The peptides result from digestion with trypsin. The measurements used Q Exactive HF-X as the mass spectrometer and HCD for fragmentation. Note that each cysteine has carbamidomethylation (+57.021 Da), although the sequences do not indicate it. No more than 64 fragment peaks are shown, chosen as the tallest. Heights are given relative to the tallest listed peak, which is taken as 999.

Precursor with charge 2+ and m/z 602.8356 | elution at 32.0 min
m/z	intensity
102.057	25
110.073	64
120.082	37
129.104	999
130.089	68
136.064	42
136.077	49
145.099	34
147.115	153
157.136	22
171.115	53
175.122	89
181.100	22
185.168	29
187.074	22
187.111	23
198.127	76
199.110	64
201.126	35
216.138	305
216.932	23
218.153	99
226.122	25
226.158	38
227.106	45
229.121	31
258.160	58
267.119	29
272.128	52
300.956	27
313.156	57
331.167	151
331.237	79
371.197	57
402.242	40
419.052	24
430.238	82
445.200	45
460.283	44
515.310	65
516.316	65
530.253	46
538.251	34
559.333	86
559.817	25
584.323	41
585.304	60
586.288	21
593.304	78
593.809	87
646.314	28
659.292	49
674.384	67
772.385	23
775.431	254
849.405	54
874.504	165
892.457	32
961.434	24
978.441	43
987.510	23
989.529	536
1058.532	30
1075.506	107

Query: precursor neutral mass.
M = (m/z − 1.00728) × 2 = 1203.657 Da.

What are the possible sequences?
SKDVTDVEIAK [99%]

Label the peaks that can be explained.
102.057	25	imm E
110.073	64	?
120.082	37	?
129.104	999	y1-H2O+
130.089	68	y1-NH3+
136.064	42	?
136.077	49	?
145.099	34	?
147.115	153	y1+
157.136	22	?
171.115	53	?
175.122	89	?
181.100	22	?
185.168	29	?
187.074	22	?
187.111	23	?
198.127	76	b2-H2O+
199.110	64	b2-NH3+
201.126	35	y2-NH3+
216.138	305	b2+
216.932	23	?
218.153	99	y2+
226.122	25	?
226.158	38	?
227.106	45	?
229.121	31	VE internal
258.160	58	?
267.119	29	?
272.128	52	?
300.956	27	?
313.156	57	b3-H2O+
331.167	151	b3+
331.237	79	y3+
371.197	57	?
402.242	40	a4+
419.052	24	?
430.238	82	b4+
445.200	45	TDVE internal
460.283	44	y4+
515.310	65	?
516.316	65	?
530.253	46	?
538.251	34	?
559.333	86	?
559.817	25	?
584.323	41	?
585.304	60	?
586.288	21	?
593.304	78	?
593.809	87	?
646.314	28	b6+
659.292	49	?
674.384	67	y6+
772.385	23	?
775.431	254	y7+
849.405	54	?
874.504	165	y8+
892.457	32	?
961.434	24	?
978.441	43	?
987.510	23	b9+
989.529	536	y9+
1058.532	30	?
1075.506	107	?

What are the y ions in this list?
y1, y2, y3, y4, y6, y7, y8 and y9.

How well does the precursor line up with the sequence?
Since the calculated m/z is 602.8246, the error works out to +18.2 ppm.